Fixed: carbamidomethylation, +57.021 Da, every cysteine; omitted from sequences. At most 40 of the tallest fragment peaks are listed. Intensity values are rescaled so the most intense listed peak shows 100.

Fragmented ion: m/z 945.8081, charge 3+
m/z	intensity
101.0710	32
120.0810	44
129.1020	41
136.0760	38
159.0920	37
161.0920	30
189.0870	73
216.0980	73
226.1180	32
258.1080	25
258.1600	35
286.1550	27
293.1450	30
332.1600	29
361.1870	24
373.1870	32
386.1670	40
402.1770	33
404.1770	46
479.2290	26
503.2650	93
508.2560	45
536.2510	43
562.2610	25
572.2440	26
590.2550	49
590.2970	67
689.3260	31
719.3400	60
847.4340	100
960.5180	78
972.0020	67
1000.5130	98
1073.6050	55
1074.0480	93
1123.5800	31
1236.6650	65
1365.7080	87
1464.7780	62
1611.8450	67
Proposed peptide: TSSQWVFGPAYFVEYLIKESPCVK
Match probability: 0.99
Alternatives: none found
Elemental formula: C134H195N29O37S | Share of listed intensity explained: 91% | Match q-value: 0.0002 | Observed mass: 2834.402 Da
Ions assigned: 101.0710 = imm. Q, 120.0810 = imm. F, 129.1020 = y1-H2O, 136.0760 = imm. Y, 159.0920 = imm. W, 161.0920 = a2, 189.0870 = b2, 216.0980 = internal-SQ, 226.1180 = internal-GPA, 258.1080 = b3-H2O, 258.1600 = internal-WV-CO, 286.1550 = internal-WV, 332.1600 = internal-PAY, 373.1870 = internal-FGPA, 386.1670 = b4-H2O, 402.1770 = internal-SQW, 404.1770 = b4, 479.2290 = internal-PAYF, 503.2650 = y4, 562.2610 = a5, 572.2440 = b5-H2O, 590.2550 = b5, 590.2970 = y5, 689.3260 = b6, 719.3400 = y6, 847.4340 = y7, 960.5180 = y8, 972.0020 = y16++, 1000.5130 = y17++, 1073.6050 = y9, 1074.0480 = y18++, 1236.6650 = y10, 1365.7080 = y11, 1464.7780 = y12, 1611.8450 = y13

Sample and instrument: Proteolysis: trypsin. The data come from Q Exactive HF-X.